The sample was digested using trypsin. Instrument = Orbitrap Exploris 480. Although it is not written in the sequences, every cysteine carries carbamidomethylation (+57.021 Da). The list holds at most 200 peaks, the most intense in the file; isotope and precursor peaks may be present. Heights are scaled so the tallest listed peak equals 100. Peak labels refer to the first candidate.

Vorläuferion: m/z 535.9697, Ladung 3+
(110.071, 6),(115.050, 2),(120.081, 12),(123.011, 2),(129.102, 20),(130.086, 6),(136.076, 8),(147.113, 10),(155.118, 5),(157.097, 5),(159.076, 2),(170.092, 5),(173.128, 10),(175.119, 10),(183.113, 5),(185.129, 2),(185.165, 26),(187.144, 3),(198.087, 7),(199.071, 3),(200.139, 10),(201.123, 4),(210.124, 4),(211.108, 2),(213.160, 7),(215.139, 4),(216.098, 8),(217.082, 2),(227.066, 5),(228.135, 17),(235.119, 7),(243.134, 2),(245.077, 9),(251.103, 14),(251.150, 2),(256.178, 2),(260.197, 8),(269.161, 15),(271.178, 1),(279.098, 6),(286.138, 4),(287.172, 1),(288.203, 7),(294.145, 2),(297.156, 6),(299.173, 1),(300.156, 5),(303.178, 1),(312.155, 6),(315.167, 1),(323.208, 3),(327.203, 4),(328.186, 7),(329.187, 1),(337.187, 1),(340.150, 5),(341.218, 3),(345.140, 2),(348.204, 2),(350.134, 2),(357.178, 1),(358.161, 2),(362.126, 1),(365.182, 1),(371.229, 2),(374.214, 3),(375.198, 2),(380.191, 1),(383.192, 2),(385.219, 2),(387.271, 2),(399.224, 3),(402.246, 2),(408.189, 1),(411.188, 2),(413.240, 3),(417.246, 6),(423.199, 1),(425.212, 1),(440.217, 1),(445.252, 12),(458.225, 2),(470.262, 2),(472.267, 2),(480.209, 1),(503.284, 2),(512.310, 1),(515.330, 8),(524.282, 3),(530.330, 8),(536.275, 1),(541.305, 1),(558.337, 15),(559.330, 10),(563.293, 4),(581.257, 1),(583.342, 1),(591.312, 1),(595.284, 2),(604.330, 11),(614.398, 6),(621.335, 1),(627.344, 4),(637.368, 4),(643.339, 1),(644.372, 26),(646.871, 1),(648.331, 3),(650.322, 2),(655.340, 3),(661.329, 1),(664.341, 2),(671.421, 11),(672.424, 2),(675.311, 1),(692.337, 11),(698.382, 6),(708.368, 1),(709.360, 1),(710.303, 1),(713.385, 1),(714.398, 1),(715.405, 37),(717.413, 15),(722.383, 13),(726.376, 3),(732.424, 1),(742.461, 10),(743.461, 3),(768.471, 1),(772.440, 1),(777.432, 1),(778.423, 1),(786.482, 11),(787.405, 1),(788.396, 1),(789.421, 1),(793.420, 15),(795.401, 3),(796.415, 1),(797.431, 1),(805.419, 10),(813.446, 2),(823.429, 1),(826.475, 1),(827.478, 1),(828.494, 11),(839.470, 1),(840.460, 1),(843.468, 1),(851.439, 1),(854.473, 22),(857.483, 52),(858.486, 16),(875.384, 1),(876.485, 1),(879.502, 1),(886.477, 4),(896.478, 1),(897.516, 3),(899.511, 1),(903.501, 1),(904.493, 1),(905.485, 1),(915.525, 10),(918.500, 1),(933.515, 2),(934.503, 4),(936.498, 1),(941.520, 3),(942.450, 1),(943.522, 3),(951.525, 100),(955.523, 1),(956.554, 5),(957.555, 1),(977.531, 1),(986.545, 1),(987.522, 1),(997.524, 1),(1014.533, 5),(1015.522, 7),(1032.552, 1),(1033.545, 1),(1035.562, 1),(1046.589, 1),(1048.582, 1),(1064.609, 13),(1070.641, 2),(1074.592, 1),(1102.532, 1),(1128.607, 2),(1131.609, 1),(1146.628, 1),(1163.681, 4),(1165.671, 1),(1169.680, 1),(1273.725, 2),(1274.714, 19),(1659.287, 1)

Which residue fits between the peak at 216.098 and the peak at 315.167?
Between the peaks lies a gap of 99.069, matching valine (V), for which the residue mass is 99.068.

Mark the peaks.
* 147.113 = y1 +K
* 260.197 = y2 +I
* 503.284 = y4 +NE
* 604.330 = y5 +T
* 717.413 = y6 +I
* 854.473 = y7 +H
* 951.525 = y8 +P
* 1064.609 = y9 +I
* 1163.681 = y10 +V
* 115.050 = b2 +GG
* 216.098 = b3 +T
* 315.167 = b4 +V
* 445.252 = b9^2
* 129.102 = y1-18
* 130.086 = y1-17
* 371.229 = y3-18
* 933.515 = y8-18
* 934.503 = y8-17
* 1046.589 = y9-18
* 1273.725 = y11-18
* 1274.714 = y11-17
* 198.087 = b3-18
* 297.156 = b4-18
* 425.212 = b5-18
* 524.282 = b6-18
* 637.368 = b7-18
* 287.172 = a4
* 327.203 = VQV internal
* 341.218 = QVI internal
* 345.140 = TNE internal
* 348.204 = IPH internal
* 357.178 = NEI internal
* 458.225 = ITNE internal
* 563.293 = PHITN internal
* 692.337 = PHITNE internal
* 110.071 = Imm-H

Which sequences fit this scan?
GGTVQVIPHITNEIK
Confidence: 99%

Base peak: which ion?
What appears at m/z 951.525 is y8, namely the last 8 residues (PHITNEIK), charge 1+.